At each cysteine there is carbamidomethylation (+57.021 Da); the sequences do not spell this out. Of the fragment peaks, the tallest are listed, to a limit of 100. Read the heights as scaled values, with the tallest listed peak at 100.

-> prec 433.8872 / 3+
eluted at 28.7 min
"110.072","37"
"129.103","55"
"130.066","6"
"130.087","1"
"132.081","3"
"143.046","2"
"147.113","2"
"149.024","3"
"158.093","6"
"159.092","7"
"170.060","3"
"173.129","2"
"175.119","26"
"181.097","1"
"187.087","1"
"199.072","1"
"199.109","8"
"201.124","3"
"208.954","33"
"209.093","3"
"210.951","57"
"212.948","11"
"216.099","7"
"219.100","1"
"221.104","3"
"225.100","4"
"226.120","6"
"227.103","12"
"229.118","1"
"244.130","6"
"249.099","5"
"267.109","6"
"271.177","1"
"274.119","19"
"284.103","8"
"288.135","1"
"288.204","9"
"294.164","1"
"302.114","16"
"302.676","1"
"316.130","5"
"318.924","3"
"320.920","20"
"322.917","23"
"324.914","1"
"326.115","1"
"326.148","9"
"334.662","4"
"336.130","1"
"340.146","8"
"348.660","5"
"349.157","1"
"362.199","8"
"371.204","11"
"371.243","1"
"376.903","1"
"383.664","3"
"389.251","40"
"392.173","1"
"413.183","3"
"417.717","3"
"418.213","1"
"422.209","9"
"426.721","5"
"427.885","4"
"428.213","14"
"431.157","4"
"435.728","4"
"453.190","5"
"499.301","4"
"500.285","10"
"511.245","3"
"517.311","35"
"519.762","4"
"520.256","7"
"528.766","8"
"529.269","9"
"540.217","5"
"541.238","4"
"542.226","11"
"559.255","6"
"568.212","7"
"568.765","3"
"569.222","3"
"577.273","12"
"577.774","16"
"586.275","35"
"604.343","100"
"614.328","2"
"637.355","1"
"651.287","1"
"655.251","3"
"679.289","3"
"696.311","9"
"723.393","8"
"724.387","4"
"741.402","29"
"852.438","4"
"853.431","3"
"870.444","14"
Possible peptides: {"KDWEHSQTLR": "99%"}
Mods: none
Elemental formula: C56H86N18O18
Calculated mass: 1298.6367 Da
Mass error: +2.3 ppm
Explained intensity: 66%
Protein's organism: Homo sapiens
Fragment assignments: 175.12: y1; 288.20: y2; 389.25: y3; 517.31: y4; 604.34: y5; 302.68: y5^2; 741.40: y6; 371.20: y6^2; 870.44: y7; 435.73: y7^2; 528.77: y8^2; 586.28: y9^2; 244.13: b2; 559.26: b4; 696.31: b5; 348.66: b5^2; 392.17: b6^2; 158.09: y1-NH3; 271.18: y2-NH3; 371.24: y3-H2O; 499.30: y4-H2O; 500.29: y4-NH3; 294.16: y5-NH3^2; 723.39: y6-H2O; 362.20: y6-H2O^2; 852.44: y7-H2O; 426.72: y7-H2O^2; 519.76: y8-H2O^2; 520.26: y8-NH3^2; 577.27: y9-H2O^2; 226.12: b2-H2O; 227.10: b2-NH3; 413.18: b3-NH3; 541.24: b4-H2O; 542.23: b4-NH3; 679.29: b5-NH3; 340.15: b5-NH3^2; 383.66: b6-NH3^2; 427.89: prec-H2O^3; 428.21: prec-NH3^3; 216.10: int(SQ); 225.10: int(HS); 249.10: int(EH-H2O); 267.11: int(EH); 274.12: int(DW-CO); 288.14: int(WE-CO); 302.11: int(DW); 316.13: int(WE); 431.16: int(DWE); 453.19: int(WEH); 110.07: Imm-H; 159.09: Imm-W; 529.27: y8^2 M+1; 577.77: y9-H2O^2 M+1

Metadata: Source species: Homo sapiens. Fragmentation used: HCD.